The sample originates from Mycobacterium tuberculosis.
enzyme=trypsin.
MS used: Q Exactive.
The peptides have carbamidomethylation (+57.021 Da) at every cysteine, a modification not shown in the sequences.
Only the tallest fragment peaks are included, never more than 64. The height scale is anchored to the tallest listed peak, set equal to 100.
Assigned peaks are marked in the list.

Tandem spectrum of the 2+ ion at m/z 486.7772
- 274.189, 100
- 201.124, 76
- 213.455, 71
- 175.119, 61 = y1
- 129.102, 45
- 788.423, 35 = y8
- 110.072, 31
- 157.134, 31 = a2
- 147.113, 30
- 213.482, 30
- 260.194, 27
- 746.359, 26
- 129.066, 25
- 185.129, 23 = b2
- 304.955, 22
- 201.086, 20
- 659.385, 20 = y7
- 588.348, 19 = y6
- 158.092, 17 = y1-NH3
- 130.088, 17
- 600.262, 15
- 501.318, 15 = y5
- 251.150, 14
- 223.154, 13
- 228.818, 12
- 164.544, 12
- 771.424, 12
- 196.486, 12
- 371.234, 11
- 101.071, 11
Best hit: LAEASAAIAR [secure]
Formula: C41H73N13O14 | Calculated mass: 971.5400 Da | Share of listed intensity explained: 26% | Bond coverage: 5 of 9 | Protein match: Copper-sensing transcriptional repressor RicR (ricR, O07434) | Position in protein: 83-92 | Species: Mycobacterium tuberculosis | Observed mass: 971.540 Da | Residues the ladder does not order: L1-A2, A6-A9